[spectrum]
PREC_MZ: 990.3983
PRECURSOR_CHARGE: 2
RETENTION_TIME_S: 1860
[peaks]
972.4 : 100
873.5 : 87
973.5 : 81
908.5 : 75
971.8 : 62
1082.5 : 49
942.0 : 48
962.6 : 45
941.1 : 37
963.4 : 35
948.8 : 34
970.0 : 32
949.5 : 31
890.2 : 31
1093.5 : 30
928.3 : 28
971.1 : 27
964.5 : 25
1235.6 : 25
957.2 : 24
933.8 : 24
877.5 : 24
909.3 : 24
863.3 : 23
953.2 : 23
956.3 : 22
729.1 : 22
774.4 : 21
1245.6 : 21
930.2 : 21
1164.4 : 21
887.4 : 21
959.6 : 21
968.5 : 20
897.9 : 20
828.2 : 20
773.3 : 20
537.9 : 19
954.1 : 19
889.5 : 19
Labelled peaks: 863.3 y7+; 1093.5 y9+ +DD; 1164.4 y10+ +A; 1235.6 y11+ +A; 873.5 y15++; 887.4 b8+; 1245.6 b11+ +DDQ
Peptide candidates:
- YAHDEEAADDQEESGWK [90%]
PTMs: none
Molecular formula: C83H114N22O35
Cleavages seen: 6 of 16
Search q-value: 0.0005
Neutral mass: 1978.782 Da

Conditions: The enzyme used for digestion was trypsin. Fragmentation: CID. The fragment scans are low resolution (about ±0.5 m/z).